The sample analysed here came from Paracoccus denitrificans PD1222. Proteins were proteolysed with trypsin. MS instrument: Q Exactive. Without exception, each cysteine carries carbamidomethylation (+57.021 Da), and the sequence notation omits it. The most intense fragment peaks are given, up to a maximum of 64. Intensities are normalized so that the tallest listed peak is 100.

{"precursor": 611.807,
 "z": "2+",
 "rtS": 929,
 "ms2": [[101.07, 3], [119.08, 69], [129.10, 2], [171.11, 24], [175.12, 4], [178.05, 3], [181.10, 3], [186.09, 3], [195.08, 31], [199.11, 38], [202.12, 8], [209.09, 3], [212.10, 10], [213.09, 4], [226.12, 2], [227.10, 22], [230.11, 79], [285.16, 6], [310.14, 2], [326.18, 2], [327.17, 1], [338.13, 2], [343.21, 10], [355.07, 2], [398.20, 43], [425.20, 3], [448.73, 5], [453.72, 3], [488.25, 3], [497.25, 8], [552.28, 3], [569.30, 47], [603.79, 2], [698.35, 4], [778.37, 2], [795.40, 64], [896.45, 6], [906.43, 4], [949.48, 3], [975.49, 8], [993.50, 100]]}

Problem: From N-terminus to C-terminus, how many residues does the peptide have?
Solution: A total of 11 residues.

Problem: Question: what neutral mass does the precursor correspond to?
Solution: That works out to 1221.599 Da: (m/z − 1.00728) × 2.

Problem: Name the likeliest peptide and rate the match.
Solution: TQPTPEPEPAR
Confidence: 0.99

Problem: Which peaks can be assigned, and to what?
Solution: {"175.12": "y1", "343.21": "y3", "569.30": "y5", "285.16": "y5(2+)", "698.35": "y6", "795.40": "y7", "398.20": "y7(2+)", "896.45": "y8", "448.73": "y8(2+)", "993.50": "y9", "497.25": "y9(2+)", "230.11": "b2", "327.17": "b3", "326.18": "y3-17", "552.28": "y5-17", "778.37": "y7-17", "975.49": "y9-18", "488.25": "y9-18(2+)", "212.10": "b2-18", "213.09": "b2-17", "310.14": "b3-17", "202.12": "a2", "171.11": "internal PT-28", "181.10": "internal PT-18", "199.11": "internal PT", "209.09": "internal PE-18", "226.12": "internal QP", "227.10": "internal PE", "425.20": "internal PTPE", "101.07": "imm(Q)"}